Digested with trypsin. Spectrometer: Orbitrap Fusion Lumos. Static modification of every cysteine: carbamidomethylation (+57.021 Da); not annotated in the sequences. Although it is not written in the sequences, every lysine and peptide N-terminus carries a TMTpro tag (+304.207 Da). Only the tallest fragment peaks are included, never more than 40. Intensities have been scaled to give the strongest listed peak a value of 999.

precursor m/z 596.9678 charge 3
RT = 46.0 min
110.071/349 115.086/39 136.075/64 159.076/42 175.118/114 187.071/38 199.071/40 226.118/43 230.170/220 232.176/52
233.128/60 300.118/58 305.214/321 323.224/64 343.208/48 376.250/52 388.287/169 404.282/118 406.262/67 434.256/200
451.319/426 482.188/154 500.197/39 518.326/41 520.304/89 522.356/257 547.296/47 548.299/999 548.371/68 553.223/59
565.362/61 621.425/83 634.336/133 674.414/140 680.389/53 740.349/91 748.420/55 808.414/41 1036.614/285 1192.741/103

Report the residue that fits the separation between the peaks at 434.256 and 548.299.
The step is 114.043; asparagine (N) has residue mass 114.043 and matches it.

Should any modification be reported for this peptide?
No, none to report.

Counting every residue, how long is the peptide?
A total of 10 residues.

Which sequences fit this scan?
  ENPYGEDDNK | 0.99

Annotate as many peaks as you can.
{"immonium Y": 136.075, "whole tag": 305.214, "a1": 406.262, "b1": 434.256, "y1": 451.319, "a2": 520.304, "b2": 548.299, "y2": 565.362, "y3": 680.389, "b4": 808.414}

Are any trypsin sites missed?
No missed cleavages.

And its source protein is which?
Integrator complex subunit 14 (Ints14, Q8R3P6), residues 377 to 386; number of other genes with the same peptide: 1.

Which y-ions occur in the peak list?
y1, y2 and y3.